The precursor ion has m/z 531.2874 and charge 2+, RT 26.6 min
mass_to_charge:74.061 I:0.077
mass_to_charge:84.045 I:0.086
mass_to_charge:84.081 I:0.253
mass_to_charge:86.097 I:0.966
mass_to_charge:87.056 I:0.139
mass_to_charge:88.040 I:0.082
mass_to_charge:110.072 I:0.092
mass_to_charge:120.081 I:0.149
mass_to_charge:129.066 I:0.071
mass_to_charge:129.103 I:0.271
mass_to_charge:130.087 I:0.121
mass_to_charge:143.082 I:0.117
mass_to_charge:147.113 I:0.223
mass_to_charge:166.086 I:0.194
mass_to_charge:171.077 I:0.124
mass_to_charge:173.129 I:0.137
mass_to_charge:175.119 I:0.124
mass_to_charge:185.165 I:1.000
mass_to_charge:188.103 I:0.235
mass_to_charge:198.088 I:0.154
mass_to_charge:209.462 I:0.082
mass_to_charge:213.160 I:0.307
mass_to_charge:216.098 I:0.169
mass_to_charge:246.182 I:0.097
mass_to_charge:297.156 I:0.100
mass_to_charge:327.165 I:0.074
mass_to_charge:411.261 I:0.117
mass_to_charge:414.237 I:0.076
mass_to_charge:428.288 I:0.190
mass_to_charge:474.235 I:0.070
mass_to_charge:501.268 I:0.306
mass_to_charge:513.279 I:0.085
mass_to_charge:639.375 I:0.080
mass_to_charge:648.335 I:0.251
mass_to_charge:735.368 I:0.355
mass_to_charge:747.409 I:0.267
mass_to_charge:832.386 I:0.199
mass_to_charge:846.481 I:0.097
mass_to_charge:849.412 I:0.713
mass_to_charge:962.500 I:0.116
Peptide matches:
- VLNSFSD(-h2o)GLK, probability 0.70
- VLNSFS(-h2o)DGLK, probability 0.20
Localization is not certain.
Observed mass: 1060.560 Da
Peak labels (best match): immonium K-NH3 at 84.081 | immonium L/I at 86.097 | immonium N at 87.056 | immonium F at 120.081 | y1-H2O at 129.103 | y1-NH3 at 130.087 | y1 at 147.113 | a2 at 185.165 | b2 at 213.160 | b4 at 414.237 | y5 at 501.268 | b6 at 648.335 | y7 at 735.368 | y8-NH3 at 832.386 | y8 at 849.412 | y9 at 962.500

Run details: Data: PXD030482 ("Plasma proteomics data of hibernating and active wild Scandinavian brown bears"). Biological source: Ursus arctos arctos. Plasma proteomics of wild subadult Scandinavian brown bears sampled during hibernation (winter) and in the active state (summer). Paired winter and summer samples from the same bears allow identification of proteins linked to hibernation physiology. Sample details: material: blood plasma (EDTA); extract: 50K MWCO filter permeate. The protease used was trypsin. The measurements used Q Exactive HF as the mass spectrometer and HCD for fragmentation.